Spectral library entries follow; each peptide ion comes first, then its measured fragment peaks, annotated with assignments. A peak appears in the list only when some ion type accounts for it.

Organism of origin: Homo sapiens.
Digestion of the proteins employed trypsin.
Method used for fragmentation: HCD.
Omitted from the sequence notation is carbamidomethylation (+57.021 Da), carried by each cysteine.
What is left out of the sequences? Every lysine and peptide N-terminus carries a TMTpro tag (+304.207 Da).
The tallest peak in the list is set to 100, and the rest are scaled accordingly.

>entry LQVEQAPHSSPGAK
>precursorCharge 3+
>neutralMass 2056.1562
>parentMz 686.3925
mass/charge	INTENSITY	ion
110.071	30	H immonium
207.124	29	int. PH-CO
225.098	6	int. HS
226.117	6	int. PGA
229.118	4	int. VE
235.118	43	int. PH
240.097	7	int. EQ-H2O
258.108	5	int. EQ
305.215	30	cleaved tag
322.150	5	int. PHS
357.175	4	int. QVE
390.305	9	a1
418.299	25	b1
451.321	56	y1
494.281	7	y7^2
522.355	10	y2
533.801	5	y8-H2O^2
542.807	13	y8^2
546.358	43	b2
579.377	21	y3
604.340	13	b8^2
617.434	7	a3
638.851	6	b9-H2O^2
639.352	6	b9-H2O^2 iso1
645.425	37	b3
676.431	100	y4
682.370	6	b10-H2O^2
746.468	5	a4
763.464	35	y5
774.468	47	b4
832.486	5	y6-H2O
850.495	35	y6
874.529	7	a5
902.526	44	b5
945.571	6	a6
973.563	68	b6
987.550	9	y7
1067.587	9	y8-NH3
1084.607	18	y8
END
Chance of being right: 99%